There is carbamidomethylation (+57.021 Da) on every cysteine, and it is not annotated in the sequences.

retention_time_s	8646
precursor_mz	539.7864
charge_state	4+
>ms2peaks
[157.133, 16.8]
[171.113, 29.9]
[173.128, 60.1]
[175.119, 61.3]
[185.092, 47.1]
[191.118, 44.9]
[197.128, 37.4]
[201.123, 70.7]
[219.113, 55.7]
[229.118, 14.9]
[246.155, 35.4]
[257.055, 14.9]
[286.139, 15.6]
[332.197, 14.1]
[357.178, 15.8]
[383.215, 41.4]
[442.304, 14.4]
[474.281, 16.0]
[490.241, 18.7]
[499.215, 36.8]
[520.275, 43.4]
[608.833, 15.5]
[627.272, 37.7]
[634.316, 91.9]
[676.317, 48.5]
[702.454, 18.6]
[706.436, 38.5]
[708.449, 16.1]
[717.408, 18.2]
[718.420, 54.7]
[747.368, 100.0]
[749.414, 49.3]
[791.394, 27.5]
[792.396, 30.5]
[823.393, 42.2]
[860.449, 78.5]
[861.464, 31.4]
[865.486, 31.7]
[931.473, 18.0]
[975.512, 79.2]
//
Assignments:
175.12	y1
246.16	y2
286.14	int AVD
357.18	int QDL
383.22	y3
499.22	int PSAQD
520.28	y4
608.83	y11++
627.27	b7
634.32	y5
823.39	b9-H2O
975.51	y8
Call: AGPSAQDLTVAAVDLLNHHAR (prob. 0.90)
Share of listed intensity explained: 34% | Protein match: Transforming growth factor-beta receptor-associated protein 1 (Tgfbrap1, Q3UR70) | Organism: Mus musculus

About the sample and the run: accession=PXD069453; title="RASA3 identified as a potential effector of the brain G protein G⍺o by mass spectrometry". The sample under study is from Mus musculus. The digest was prepared with trypsin. Which instrument? Q Exactive Plus.